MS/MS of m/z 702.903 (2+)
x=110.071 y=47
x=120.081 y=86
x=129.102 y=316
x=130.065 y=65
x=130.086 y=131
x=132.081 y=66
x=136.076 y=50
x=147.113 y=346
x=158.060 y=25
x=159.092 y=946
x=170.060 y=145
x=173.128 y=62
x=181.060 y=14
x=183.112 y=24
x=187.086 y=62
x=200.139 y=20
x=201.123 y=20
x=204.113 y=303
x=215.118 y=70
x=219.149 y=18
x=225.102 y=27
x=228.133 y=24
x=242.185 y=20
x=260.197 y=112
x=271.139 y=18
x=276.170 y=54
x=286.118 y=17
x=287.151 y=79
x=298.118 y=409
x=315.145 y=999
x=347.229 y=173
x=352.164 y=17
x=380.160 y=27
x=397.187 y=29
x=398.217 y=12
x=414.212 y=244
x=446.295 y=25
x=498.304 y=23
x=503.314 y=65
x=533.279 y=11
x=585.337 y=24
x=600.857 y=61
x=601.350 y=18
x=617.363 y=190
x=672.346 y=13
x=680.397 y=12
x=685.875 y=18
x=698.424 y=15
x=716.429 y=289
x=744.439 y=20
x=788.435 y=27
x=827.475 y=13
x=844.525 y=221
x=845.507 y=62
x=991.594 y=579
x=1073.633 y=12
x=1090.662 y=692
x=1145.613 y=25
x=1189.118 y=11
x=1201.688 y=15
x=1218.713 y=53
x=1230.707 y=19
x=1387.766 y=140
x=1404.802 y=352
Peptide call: WQVFKVNGVSLK
Conf.: secure, 99%
Other candidates: none found
Elemental formula: C67H105N17O16 | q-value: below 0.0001 | Taxon: Nitrososphaera viennensis | Neutral mass: 1403.791 Da | Residues the ladder does not order: none
Labelled peaks: 147.113 y1, 260.197 y2, 347.229 y3, 446.295 y4, 503.314 y5, 617.363 y6, 716.429 y7, 844.525 y8, 991.594 y9, 1090.662 y10, 1218.713 y11, 315.145 b2, 414.212 b3, 1145.613 b10, 129.102 y1-H2O, 130.086 y1-NH3, 242.185 y2-H2O, 698.424 y7-H2O, 1073.633 y10-NH3, 1201.688 y11-NH3, 600.857 y11-H2O^2, 601.350 y11-NH3^2, 298.118 b2-NH3, 397.187 b3-NH3, 672.346 b5-NH3, 287.151 a2, 1404.802 prec, 173.128 internal SL-CO, 183.112 internal SL-H2O, 200.139 internal QV-CO, 201.123 internal SL, 228.133 internal QV, 271.139 internal VNG, 276.170 internal FK, 120.081 immonium F, 159.092 immonium W

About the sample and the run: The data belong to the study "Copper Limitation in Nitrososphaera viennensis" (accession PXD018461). The material is from Nitrososphaera viennensis EN76. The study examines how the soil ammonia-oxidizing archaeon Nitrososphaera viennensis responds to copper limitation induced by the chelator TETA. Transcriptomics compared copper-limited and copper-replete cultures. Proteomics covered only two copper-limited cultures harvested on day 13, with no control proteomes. Enzyme: trypsin. Which instrument? Q Exactive Plus. Peaks come from MaxQuant's processed lists, in which most multiply charged fragments are given as 1+.